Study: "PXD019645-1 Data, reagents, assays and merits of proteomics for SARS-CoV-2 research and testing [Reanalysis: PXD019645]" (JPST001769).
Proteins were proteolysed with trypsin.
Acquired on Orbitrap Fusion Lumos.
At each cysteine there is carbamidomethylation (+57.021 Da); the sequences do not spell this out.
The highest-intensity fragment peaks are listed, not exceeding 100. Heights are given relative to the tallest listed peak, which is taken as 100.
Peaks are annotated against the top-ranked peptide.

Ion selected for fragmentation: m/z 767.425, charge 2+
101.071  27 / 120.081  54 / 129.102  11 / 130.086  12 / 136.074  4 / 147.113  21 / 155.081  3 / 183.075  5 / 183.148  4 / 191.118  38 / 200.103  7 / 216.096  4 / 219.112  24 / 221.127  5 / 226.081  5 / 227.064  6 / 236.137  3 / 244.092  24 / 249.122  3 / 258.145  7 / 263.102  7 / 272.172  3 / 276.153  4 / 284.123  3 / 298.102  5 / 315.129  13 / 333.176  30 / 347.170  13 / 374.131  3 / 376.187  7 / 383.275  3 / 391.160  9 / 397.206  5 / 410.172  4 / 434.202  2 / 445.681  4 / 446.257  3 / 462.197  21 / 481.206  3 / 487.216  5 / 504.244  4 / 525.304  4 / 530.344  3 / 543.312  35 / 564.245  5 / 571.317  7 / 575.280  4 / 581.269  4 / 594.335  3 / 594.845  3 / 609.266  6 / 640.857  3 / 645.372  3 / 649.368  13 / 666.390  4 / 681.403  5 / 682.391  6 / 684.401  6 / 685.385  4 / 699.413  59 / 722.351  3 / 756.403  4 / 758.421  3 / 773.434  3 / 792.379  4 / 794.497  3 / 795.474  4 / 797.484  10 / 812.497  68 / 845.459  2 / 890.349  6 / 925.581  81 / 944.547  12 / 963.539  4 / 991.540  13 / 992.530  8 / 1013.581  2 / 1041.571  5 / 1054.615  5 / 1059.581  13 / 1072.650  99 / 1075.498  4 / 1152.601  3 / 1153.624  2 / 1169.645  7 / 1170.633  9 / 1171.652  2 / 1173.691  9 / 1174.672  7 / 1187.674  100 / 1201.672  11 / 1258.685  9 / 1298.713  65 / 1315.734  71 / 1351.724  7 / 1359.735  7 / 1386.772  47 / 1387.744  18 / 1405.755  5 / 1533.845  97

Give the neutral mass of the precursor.
The neutral mass is 1532.835 Da, from (m/z − 1.00728) × 2.

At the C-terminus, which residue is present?
Lysine, i.e. K.

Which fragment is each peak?
147.11 (y1+) | 276.15 (y2+) | 333.18 (y3+) | 446.26 (y4+) | 543.31 (y5+) | 699.41 (y6+) | 812.50 (y7+) | 925.58 (y8+) | 1072.65 (y9+) | 1187.67 (y10+) | 1315.73 (y11+) | 1386.77 (y12+) | 219.11 (b2+) | 347.17 (b3+) | 462.20 (b4+) | 609.27 (b5+) | 722.35 (b6+) | 991.54 (b8+) | 1201.67 (b10+) | 1258.69 (b11+) | 1387.74 (b12+) | 129.10 (y1-H2O+) | 130.09 (y1-NH3+) | 258.15 (y2-H2O+) | 525.30 (y5-H2O+) | 681.40 (y6-H2O+) | 682.39 (y6-NH3+) | 795.47 (y7-NH3+) | 1298.71 (y11-NH3+) | 649.37 (y11-H2O++) | 191.12 (a2+) | 434.20 (a4+) | 581.27 (a5+) | 963.54 (a8+) | 1359.74 (a12+) | 758.42 (precursor-H2O++) | 1533.85 (precursor+) | 200.10 (int AQ) | 216.10 (int QD-CO) | 244.09 (int QD) | 263.10 (int DF) | 315.13 (int AQD) | 376.19 (int DFL) | 383.28 (int LIR) | 391.16 (int QDF) | 397.21 (int PIGE) | 504.24 (int QDFL) | 530.34 (int FLIR) | 101.07 (Q immonium) | 120.08 (F immonium)

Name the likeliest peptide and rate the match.
FAQDFLIRPIGEK 0.99

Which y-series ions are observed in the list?
y1, y2, y3, y4, y5, y6, y7, y8, y9, y10, y11 and y12.

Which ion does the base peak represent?
The peak at m/z 1187.674 is the ion y10+, which here means the last 10 residues (DFLIRPIGEK), charge 1+.